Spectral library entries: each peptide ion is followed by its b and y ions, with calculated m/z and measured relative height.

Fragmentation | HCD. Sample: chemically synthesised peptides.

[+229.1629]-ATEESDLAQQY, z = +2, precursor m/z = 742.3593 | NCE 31
    182.081(7.0%) = y1
    301.207(3.0%) = b1
    310.140(5.0%) = y2
    402.255(2.0%) = b2
    438.198(1.0%) = y3
    531.298(7.0%) = b3
    660.340(9.0%) = b4
    747.372(5.0%) = b5
    862.399(100.0%) = b6
    975.483(43.0%) = b7
    1046.520(43.0%) = b8
    1174.579(18.0%) = b9

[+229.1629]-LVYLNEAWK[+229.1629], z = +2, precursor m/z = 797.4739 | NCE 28
    343.254(93.0%) = b1
    376.276(62.0%) = y1
    442.323(100.0%) = b2
    562.355(40.0%) = y2
    605.386(45.0%) = b3
    633.392(46.0%) = y3
    718.470(43.0%) = b4
    762.435(20.0%) = y4
    832.513(15.0%) = b5
    876.478(43.0%) = y5
    961.556(25.0%) = b6
    989.562(22.0%) = y6
    1032.593(21.0%) = b7
    1152.625(40.0%) = y7
    1218.672(9.0%) = b8
    1251.693(27.0%) = y8

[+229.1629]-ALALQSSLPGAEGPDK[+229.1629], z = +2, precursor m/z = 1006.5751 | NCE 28
    301.207(15.0%) = b1
    376.276(62.0%) = y1
    414.291(22.0%) = b2
    485.328(31.0%) = b3
    500.269(1.0%) = y8²⁺
    588.355(10.0%) = y3
    598.413(34.0%) = b4
    645.377(40.0%) = y4
    726.471(29.0%) = b5
    774.419(10.0%) = y5
    813.503(15.0%) = b6
    845.457(4.0%) = y6
    900.535(22.0%) = b7
    902.478(5.0%) = y7
    999.531(100.0%) = y8
    1013.619(59.0%) = b8
    1112.615(8.0%) = y9
    1167.693(2.0%) = b10
    1199.647(5.0%) = y10
    1238.731(2.0%) = b11
    1286.679(8.0%) = y11
    1367.773(4.0%) = b12
    1414.738(3.0%) = y12
    1424.795(1.0%) = b13
    1527.822(2.0%) = y13
    1598.859(1.0%) = y14
    1636.874(2.0%) = b15

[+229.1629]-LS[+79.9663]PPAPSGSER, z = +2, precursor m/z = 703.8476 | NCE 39
    175.119(66.0%) = y1
    304.162(3.0%) = y2
    316.654(2.0%) = y6²⁺
    343.254(43.0%) = b1
    391.194(2.0%) = y3
    448.215(4.0%) = y4
    449.225(6.0%) = y9²⁺
    510.253(6.0%) = b2
    535.247(3.0%) = y5
    632.300(16.0%) = y6
    775.395(5.0%) = b5
    800.390(21.0%) = y8
    897.442(100.0%) = y9

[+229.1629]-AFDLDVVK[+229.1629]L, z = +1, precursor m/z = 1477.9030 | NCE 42
    301.207(31.0%) = b1
    448.276(13.0%) = b2
    489.360(14.0%) = y2
    563.303(64.0%) = b3
    588.428(7.0%) = y3
    676.387(9.0%) = b4
    687.497(4.0%) = y4
    791.414(100.0%) = b5
    890.482(8.0%) = b6

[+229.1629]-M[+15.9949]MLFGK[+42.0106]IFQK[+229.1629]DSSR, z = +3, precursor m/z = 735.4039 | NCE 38
    175.119(28.0%) = y1
    262.151(5.0%) = y2
    349.183(100.0%) = y3
    464.210(10.0%) = y4
    475.267(5.0%) = y6²⁺
    498.266(2.0%) = b6²⁺
    508.246(7.0%) = b2
    548.801(5.0%) = y7²⁺
    605.343(7.0%) = y8²⁺
    621.330(6.0%) = b3
    690.396(16.0%) = y9²⁺
    718.907(12.0%) = y10²⁺
    768.399(3.0%) = b4
    792.441(7.0%) = y11²⁺
    821.468(6.0%) = y5
    848.983(8.0%) = y12²⁺
    928.514(6.0%) = b11²⁺
    949.526(12.0%) = y6
    995.526(7.0%) = b6
    1096.595(10.0%) = y7
    1209.679(4.0%) = y8

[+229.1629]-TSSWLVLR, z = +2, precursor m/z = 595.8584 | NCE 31
    175.119(100.0%) = y1
    288.203(7.0%) = y2
    331.218(18.0%) = b1
    387.271(3.0%) = y3
    418.250(6.0%) = b2
    500.355(4.0%) = y4
    505.282(11.0%) = b3
    686.435(6.0%) = y5
    691.361(45.0%) = b4
    773.467(11.0%) = y6
    804.445(89.0%) = b5
    860.499(31.0%) = y7
    903.514(92.0%) = b6
    1016.598(40.0%) = b7

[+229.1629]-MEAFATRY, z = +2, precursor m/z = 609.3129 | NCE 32
    182.081(22.0%) = y1
    361.211(23.0%) = b1
    439.230(6.0%) = y3
    490.253(34.0%) = b2
    510.267(7.0%) = y4
    518.776(80.0%) = b7²⁺
    561.290(49.0%) = b3
    657.336(12.0%) = y5
    708.359(78.0%) = b4
    728.373(52.0%) = y6
    779.396(100.0%) = b5
    857.415(51.0%) = y7
    880.444(38.0%) = b6

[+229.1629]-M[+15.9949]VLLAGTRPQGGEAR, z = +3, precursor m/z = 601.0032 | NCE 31
    175.119(17.0%) = y1
    246.156(100.0%) = y2
    357.680(8.0%) = y7²⁺
    377.206(5.0%) = b1
    435.731(1.0%) = y8²⁺
    476.274(5.0%) = b2
    489.242(4.0%) = y5
    514.765(3.0%) = y10²⁺
    544.328(13.0%) = b8²⁺
    550.284(4.0%) = y11²⁺
    589.358(7.0%) = b3
    606.826(5.0%) = y12²⁺
    656.884(1.0%) = b10²⁺
    663.368(10.0%) = y13²⁺
    702.442(6.0%) = b4
    712.902(14.0%) = y14²⁺
    713.906(6.0%) = b12²⁺
    714.353(29.0%) = y7
    773.479(4.0%) = b5
    778.427(90.0%) = b13²⁺
    813.945(13.0%) = b14²⁺
    830.501(2.0%) = b6

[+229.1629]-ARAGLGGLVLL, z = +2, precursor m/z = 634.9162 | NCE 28
    132.102(1.0%) = y1
    245.186(19.0%) = y2
    344.254(1.0%) = y3
    463.293(12.0%) = b8²⁺
    512.827(89.0%) = b9²⁺
    569.369(100.0%) = b10²⁺
    925.578(2.0%) = b8

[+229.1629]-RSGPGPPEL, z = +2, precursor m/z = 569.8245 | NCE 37
    132.102(3.0%) = y1
    261.145(1.0%) = y2
    314.192(4.0%) = b4²⁺
    342.703(32.0%) = b5²⁺
    358.197(19.0%) = y3
    386.271(8.0%) = b1
    391.230(100.0%) = b6²⁺
    439.756(35.0%) = b7²⁺
    455.250(46.0%) = y4
    473.303(3.0%) = b2
    504.277(64.0%) = b8²⁺
    512.271(4.0%) = y5
    530.325(10.0%) = b3
    609.324(7.0%) = y6
    627.378(2.0%) = b4
    684.399(30.0%) = b5
    781.452(2.0%) = b6
    1007.547(2.0%) = b8

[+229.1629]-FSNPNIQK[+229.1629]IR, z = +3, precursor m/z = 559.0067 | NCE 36
    175.119(63.0%) = y1
    288.203(8.0%) = y2
    323.234(4.0%) = y3²⁺
    377.239(21.0%) = b1
    387.263(5.0%) = y4²⁺
    443.805(9.0%) = y5²⁺
    464.271(19.0%) = b2
    500.827(2.0%) = y6²⁺
    549.353(48.0%) = y7²⁺
    578.314(100.0%) = b3
    606.375(14.0%) = y8²⁺
    645.461(7.0%) = y3
    649.891(40.0%) = y9²⁺
    675.366(3.0%) = b4
    694.409(29.0%) = b8²⁺
    750.951(37.0%) = b9²⁺
    789.409(31.0%) = b5
    886.604(7.0%) = y5
    902.493(7.0%) = b6
    1000.646(4.0%) = y6
    1030.552(4.0%) = b7
    1097.699(17.0%) = y7
    1211.742(3.0%) = y8
    1298.774(4.0%) = y9

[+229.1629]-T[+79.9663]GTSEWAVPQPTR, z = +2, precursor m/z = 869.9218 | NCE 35
    175.119(28.0%) = y1
    373.219(25.0%) = y3
    411.184(29.0%) = b1
    468.206(3.0%) = b2
    569.253(4.0%) = b3
    598.331(100.0%) = y5
    697.399(19.0%) = y6
    768.436(23.0%) = y7
    785.328(9.0%) = b5
    954.516(31.0%) = y8
    971.407(6.0%) = b6
    1042.444(11.0%) = b7
    1083.558(7.0%) = y9
    1141.513(12.0%) = b8
    1170.590(14.0%) = y10
    1271.638(5.0%) = y11
    1328.659(26.0%) = y12